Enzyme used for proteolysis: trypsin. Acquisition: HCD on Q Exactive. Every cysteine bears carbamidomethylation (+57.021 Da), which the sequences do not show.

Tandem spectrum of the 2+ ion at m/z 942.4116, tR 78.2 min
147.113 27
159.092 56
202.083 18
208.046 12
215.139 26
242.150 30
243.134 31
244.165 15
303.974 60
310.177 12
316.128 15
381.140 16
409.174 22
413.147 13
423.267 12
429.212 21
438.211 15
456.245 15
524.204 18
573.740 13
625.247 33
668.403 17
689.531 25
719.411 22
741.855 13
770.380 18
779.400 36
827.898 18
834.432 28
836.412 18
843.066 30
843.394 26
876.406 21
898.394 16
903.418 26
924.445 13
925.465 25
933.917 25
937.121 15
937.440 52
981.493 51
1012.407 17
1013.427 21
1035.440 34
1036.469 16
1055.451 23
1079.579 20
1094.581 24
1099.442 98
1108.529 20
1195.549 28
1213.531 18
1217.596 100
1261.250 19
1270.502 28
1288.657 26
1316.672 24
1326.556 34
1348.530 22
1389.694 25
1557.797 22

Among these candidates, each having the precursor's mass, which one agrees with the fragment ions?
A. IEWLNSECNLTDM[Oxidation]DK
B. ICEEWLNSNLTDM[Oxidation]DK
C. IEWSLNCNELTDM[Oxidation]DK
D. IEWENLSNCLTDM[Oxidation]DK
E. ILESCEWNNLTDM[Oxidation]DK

The answer is IEWENLSNCLTDM[Oxidation]DK, option D.

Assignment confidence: high
Fragment annotation:
147.113: y1
409.174: y3
524.204: y4
625.247: y5
1012.407: y8
1099.442: y9
1326.556: y11
243.134: b2
429.212: b3
1035.440: y9-CH4SO
215.139: a2
159.092: imm W